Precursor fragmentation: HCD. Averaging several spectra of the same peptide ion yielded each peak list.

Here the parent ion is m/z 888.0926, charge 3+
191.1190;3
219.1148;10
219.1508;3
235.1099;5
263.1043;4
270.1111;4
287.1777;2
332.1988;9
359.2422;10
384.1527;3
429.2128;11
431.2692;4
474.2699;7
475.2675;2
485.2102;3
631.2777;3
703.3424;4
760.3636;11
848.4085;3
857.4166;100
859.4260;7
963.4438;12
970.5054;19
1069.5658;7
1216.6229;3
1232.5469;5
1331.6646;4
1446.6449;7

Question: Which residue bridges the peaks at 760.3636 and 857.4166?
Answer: They sit 97.0530 apart, and that matches proline (P) (residue mass 97.0528).

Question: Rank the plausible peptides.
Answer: FAIVDTNSDPDGVDFVIPGNDDAIR
Estimated probability: 99%

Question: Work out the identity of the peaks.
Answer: a2 (191.12), b2 (219.11), int. DF-CO (235.11), int. DF (263.10), int. PDG (270.11), b3 (332.20), y3 (359.24), int. PGND (384.15), y8(2+) (429.21), b4 (431.27), y4 (474.27), y4 13C (475.27), int. PDGVDF (631.28), y6 (703.34), y7 (760.36), b8 (848.41), y8 (857.42), b9 (963.44), y9 (970.51), y10 (1069.57), y11 (1216.62), b12 (1232.55), b14 (1446.64)

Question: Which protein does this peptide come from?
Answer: Small ribosomal subunit protein uS2 (rpsB, P0A7V0), residues 184 to 208.